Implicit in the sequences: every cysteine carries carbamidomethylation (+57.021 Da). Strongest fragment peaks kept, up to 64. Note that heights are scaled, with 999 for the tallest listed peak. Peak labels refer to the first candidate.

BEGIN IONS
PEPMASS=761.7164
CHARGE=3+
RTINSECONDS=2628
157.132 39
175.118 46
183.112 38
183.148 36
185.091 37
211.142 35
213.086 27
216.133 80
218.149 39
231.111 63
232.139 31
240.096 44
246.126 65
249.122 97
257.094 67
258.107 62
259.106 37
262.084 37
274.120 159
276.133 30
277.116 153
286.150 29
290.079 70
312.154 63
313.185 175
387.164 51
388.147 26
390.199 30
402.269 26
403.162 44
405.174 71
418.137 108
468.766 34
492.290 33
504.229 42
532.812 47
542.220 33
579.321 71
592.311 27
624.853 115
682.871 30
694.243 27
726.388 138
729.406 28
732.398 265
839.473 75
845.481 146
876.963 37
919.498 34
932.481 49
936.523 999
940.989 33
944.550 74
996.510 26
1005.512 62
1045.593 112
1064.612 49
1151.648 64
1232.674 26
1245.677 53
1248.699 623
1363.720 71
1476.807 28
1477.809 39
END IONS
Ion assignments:
175.12  y1
183.15  PL-CO internal
185.09  PS internal
211.14  PL internal
213.09  DP internal
216.13  SK internal
232.14  y2
240.10  EQ-H2O internal
246.13  a2
258.11  EQ internal
262.08  CE-CO internal
274.12  b2
276.13  QF internal
290.08  CE internal
313.19  PSK internal
387.16  EQF-H2O internal
390.20  FEL internal
403.16  b3
405.17  EQF internal
418.14  CEQ internal
468.77  y8 2+
492.29  y4
532.81  y9 2+
579.32  y5
592.31  PLFSF internal
624.85  y11 2+
726.39  y6
839.47  y7
876.96  y15 2+
919.50  y8-NH3
932.48  y16-NH3 2+
936.52  y8
940.99  y16 2+
996.51  y17-H2O 2+
1005.51  y17 2+
1064.61  y9
1151.65  y10
1248.70  y11
1363.72  y12
1476.81  y13
1477.81  y13 13C
Assignment: LCEQFELDPSKPLFSFIGR, probability 99%
PTMs: only the fixed ones; Molecular formula: C105H159N25O30S; Calculated mass: 2282.1405 Da; Precursor mass error: -5.8 ppm; Backbone bonds with an ion: 15 of 18; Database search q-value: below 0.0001; Organism: Flavobacterium johnsoniae; Precursor neutral mass: 2282.127 Da; Order not shown by the fragments: L1-C2, F5-E6, F16-I17
Likely also present: EFAETVIPFIAER/2 at m/z 761.40, with b2 277.12, y6 732.40, y7 845.48, y8 944.55, y9 1045.59, y11 1245.68

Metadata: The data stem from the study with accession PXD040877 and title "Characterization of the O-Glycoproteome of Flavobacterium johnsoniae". The sample derives from Flavobacterium johnsoniae UW101. Conditions of this sample: strain: UW101; material: soluble fraction; extract: SDS-PAGE gel bands, trypsin digest. Protease for the digest: trypsin. Mass spectrometer used: Orbitrap Fusion Lumos.